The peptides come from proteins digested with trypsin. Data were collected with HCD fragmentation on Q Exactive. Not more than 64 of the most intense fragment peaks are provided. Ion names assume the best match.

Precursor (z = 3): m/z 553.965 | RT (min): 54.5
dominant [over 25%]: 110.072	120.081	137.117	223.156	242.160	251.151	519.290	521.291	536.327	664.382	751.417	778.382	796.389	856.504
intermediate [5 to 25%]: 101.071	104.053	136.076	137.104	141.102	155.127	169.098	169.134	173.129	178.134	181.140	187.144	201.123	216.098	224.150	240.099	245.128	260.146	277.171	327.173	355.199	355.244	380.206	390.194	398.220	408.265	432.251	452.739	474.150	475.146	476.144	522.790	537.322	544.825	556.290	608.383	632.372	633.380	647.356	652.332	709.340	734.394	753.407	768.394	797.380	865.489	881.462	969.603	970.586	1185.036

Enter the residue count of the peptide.
Peptide length = 14 residues.

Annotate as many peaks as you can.
- 181.14: y1 +R[Label:13C(6)]
- 408.27: y3 +NI
- 536.33: y4 +Q
- 664.38: y5 +Q
- 751.42: y6 +S
- 277.17: b2 +NR[Label:13C(6)]
- 521.29: b4 +PF
- 652.33: b5 +M
- 796.39: b7 +GS
- 647.36: y5-NH3
- 734.39: y6-NH3
- 260.15: b2-NH3
- 778.38: b7-H2O
- 768.39: a7
- 101.07: Imm-Q
- 104.05: Imm-M
- 120.08: Imm-F

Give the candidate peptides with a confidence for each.
NR[Label:13C(6)]PFMGSISQQNIR[Label:13C(6)]
How sure: high, 99%

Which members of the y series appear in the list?
y1, y3, y4, y5 and y6.